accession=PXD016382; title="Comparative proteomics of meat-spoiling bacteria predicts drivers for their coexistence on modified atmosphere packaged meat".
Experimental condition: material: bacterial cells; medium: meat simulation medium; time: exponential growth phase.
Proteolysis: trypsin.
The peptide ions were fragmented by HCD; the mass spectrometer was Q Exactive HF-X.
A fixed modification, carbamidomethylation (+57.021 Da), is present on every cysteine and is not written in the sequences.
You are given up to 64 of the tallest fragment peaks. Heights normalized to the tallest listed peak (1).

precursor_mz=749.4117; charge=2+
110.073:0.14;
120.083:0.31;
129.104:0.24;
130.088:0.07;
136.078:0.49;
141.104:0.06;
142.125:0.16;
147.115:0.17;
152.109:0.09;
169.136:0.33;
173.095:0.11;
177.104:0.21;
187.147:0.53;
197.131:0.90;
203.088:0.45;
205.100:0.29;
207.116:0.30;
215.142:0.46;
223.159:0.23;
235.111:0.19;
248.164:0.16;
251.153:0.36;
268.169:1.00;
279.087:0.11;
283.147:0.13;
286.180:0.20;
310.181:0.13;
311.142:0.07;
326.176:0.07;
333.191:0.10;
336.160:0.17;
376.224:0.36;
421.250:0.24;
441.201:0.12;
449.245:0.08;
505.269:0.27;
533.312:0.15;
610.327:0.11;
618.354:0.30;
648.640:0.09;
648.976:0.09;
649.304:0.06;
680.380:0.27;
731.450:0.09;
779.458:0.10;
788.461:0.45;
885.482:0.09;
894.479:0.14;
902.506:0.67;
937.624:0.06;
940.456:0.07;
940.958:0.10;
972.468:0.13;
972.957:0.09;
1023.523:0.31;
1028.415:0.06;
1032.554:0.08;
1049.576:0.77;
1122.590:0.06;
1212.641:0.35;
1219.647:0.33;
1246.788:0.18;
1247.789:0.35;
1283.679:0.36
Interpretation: LTAYFNGLLEGATK
Probability: 0.99
PTMs: none
Molecular formula: C69H108N16O21
Monoisotopic mass: 1496.7875 Da
Explained intensity: 63%
Bond coverage: 10 of 13
Neutral mass: 1496.809 Da
Residues the ladder does not order: L1-T2, G7-L8, G11-A12
Annotated peaks: 147.115 is y1 +K | 248.164 is y2 +T | 376.224 is y4 +GA | 505.269 is y5 +E | 618.354 is y6 +L | 788.461 is y8 +GL | 902.506 is y9 +N | 1049.576 is y10 +F | 1212.641 is y11 +Y | 1283.679 is y12 +A | 215.142 is b2 +LT | 286.180 is b3 +A | 449.245 is b4 +Y | 1122.590 is b10 | 129.104 is y1-H2O | 130.088 is y1-NH3 | 885.482 is y9-NH3 | 1032.554 is y10-NH3 | 197.131 is b2-H2O | 268.169 is b3-H2O | 187.147 is a2 | 421.250 is a4 | 173.095 is int(TA) | 207.116 is int(AY-CO) | 235.111 is int(AY) | 283.147 is int(YF-CO) | 311.142 is int(YF) | 336.160 is int(TAY) | 120.083 is imm. F | 136.078 is imm. Y